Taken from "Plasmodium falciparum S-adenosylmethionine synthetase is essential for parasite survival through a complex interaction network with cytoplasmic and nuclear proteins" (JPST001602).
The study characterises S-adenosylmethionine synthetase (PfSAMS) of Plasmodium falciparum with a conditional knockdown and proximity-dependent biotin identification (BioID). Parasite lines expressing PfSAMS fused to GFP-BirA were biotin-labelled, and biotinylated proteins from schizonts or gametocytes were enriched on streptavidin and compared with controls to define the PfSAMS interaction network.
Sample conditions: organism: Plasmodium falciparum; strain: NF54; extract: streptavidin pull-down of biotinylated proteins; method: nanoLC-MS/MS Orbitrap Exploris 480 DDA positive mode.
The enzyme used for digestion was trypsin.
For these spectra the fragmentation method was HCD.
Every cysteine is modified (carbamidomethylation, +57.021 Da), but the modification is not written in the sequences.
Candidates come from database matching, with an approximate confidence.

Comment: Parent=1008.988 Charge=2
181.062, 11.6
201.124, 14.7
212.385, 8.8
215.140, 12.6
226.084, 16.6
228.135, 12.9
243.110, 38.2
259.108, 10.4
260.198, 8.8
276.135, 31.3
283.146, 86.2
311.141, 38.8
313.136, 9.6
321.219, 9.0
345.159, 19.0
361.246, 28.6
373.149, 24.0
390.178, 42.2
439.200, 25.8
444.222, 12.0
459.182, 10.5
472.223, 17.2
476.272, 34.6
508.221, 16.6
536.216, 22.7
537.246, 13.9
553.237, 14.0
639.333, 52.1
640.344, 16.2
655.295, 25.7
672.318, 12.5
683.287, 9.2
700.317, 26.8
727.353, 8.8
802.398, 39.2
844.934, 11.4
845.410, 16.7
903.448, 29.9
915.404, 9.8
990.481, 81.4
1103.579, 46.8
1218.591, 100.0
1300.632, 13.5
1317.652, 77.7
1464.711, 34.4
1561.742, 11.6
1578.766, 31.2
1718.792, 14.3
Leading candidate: YFQNFVDLSTYYDTLK
Assignment confidence: 99%
Next best: none found
Formula: C96H133N19O29; Calculated monoisotopic mass: 2015.9517 Da; Cleavages seen: 13 of 15; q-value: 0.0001; Precursor neutral mass: 2015.961 Da
Peak labels:
y2 +LK: 260.198
y3 +T: 361.246
y4 +D: 476.272
y5 +Y: 639.333
y6 +Y: 802.398
y7 +T: 903.448
y8 +S: 990.481
y9 +L: 1103.579
y10 +D: 1218.591
y11 +V: 1317.652
y12 +F: 1464.711
y13 +N: 1578.766
b2 +YF: 311.141
b3 +Q: 439.200
b4 +N: 553.237
b5 +F: 700.317
y11-NH3: 1300.632
y13-NH3: 1561.742
y14-NH3²⁺: 845.410
b4-NH3: 536.216
b5-NH3: 683.287
a2: 283.146
a5: 672.318
internal LS: 201.124
internal TL: 215.140
internal QN: 243.110
internal FQ: 276.135
internal FQN: 390.178
internal FQNF: 537.246